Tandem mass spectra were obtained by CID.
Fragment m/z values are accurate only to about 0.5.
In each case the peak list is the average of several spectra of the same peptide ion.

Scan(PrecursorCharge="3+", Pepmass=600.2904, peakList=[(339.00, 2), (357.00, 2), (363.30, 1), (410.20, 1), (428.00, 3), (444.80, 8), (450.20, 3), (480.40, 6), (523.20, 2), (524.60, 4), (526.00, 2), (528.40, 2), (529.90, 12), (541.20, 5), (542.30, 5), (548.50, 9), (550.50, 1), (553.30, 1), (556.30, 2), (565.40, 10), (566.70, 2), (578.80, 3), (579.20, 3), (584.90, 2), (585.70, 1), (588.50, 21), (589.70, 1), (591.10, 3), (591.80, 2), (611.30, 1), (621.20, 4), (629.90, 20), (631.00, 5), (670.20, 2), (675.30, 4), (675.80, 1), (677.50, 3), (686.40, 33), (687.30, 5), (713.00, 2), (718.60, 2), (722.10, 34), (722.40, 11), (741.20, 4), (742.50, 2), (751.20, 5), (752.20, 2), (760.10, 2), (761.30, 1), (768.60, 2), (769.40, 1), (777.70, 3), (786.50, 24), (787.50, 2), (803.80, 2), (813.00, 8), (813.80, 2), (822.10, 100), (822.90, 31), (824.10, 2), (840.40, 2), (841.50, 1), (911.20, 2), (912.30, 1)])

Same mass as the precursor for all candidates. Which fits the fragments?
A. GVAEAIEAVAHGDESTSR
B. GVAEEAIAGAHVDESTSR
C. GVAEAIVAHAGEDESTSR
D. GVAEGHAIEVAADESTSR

The answer is A, GVAEAIEAVAHGDESTSR. How many b and y ions does each candidate match? 26 for A, 16 for B, 17 for C and 13 for D.

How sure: 0.99
Identified fragments: y16^2 at 822.10, y14^2 at 722.10, y13^2 at 686.40, y15^2 at 786.50, y12^2 at 629.90, y10^2 at 529.90, y11^2 at 565.40, y16^3 at 548.50, y7 at 751.20, b6 at 541.20, b8 at 741.20, b14^2 at 675.30, y5 at 579.20, y4 at 450.20, b9 at 840.40, b4 at 357.00, b7 at 670.20, y7 isotope at 752.20, b9 isotope at 841.50